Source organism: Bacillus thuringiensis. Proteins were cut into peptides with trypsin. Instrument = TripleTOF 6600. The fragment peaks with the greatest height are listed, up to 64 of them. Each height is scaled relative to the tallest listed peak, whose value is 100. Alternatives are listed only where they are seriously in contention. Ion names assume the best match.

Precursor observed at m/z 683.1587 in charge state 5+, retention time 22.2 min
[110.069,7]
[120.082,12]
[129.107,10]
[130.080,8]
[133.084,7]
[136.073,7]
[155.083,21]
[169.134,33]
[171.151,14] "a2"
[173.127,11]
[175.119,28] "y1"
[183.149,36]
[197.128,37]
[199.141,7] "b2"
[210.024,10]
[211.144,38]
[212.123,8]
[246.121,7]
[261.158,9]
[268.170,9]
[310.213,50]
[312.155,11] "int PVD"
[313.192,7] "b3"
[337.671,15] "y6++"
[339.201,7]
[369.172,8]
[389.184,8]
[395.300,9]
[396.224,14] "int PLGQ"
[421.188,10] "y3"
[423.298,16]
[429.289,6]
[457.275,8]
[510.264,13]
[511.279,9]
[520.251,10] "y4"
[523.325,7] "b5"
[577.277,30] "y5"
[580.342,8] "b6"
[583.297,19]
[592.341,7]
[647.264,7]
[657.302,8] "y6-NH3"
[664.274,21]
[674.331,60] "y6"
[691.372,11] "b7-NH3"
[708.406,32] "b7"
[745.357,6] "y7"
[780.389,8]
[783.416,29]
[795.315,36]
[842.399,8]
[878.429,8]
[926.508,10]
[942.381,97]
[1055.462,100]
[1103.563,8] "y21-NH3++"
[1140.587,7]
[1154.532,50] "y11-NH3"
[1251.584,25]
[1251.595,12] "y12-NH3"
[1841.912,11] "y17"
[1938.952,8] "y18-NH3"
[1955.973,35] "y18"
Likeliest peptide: VVNPLGQPVDGLGPINTTNTRPIESPAPGVMDR, 90%
PTMs: none
Precursor mass error: -1.3 ppm
Intensity explained: 34%
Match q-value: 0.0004
From protein: ATP synthase subunit alpha (atpA, Q6HAX7)
Observed mass: 3410.757 Da
Likely also present: LPVIFMC(+57.02)ENNK (2+, m/z 682.84): 211.14 is b2; 261.16 is y2; 310.21 is b3; 423.30 is b4; 664.27 is y5; 795.32 is y6; 942.38 is y7; 1055.46 is y8; 1251.58 is y10